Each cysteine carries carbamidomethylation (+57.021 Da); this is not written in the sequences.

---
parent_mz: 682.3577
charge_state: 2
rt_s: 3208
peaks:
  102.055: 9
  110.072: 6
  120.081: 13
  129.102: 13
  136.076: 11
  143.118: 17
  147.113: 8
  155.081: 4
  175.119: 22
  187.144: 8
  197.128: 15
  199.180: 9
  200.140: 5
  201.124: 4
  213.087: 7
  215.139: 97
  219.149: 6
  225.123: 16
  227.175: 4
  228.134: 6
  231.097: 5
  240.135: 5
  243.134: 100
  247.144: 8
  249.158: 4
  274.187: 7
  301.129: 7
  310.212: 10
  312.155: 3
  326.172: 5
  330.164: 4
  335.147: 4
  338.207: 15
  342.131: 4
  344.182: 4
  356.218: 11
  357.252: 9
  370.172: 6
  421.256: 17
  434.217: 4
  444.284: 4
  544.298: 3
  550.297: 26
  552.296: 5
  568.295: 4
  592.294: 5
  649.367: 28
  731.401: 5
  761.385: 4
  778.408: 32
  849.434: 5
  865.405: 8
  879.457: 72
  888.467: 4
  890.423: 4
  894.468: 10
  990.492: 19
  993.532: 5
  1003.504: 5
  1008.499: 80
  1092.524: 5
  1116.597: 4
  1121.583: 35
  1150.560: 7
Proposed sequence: ELIETEVEFVR - 99%
Modified residues: none
Mass error: -1.6 ppm
Explained intensity: 75%
Backbone bonds with an ion: 9 of 10
From protein: Obscurin (PSYICH_LOCUS8494, A0A9P0GAI6)
Position in protein: 146-156
Organism: Psylliodes chrysocephalus
Observed mass: 1362.701 Da
Marked peaks:
mz,ion
102.06,a1+
120.08,imm. F
175.12,y1+
199.18,internal-LI-CO
213.09,internal-ET-H2O
215.14,a2+
219.15,internal-FV-CO
225.12,b2-H2O+
227.18,internal-LI
231.10,internal-ET
243.13,b2+
247.14,internal-FV
274.19,y2+
312.16,internal-TEV-H2O
326.17,internal-IET-H2O
330.16,internal-TEV
338.21,b3-H2O+
344.18,internal-IET
356.22,b3+
421.26,y3+
550.30,y4+
552.30,y9-H2O++
568.30,b5-H2O+
649.37,y5+
761.39,y6-NH3+
778.41,y6+
879.46,y7+
990.49,y8-H2O+
1008.50,y8+
1121.58,y9+

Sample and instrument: The sample comes from Psylliodes chrysocephalus. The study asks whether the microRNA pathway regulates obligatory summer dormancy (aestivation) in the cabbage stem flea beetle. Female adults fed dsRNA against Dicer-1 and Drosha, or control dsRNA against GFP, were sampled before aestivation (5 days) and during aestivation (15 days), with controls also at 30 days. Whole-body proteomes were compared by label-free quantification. Recorded for this sample: material: whole body, adult females (pool of 4). Enzyme used for proteolysis: trypsin. Fragmentation by HCD; spectra measured on Q Exactive.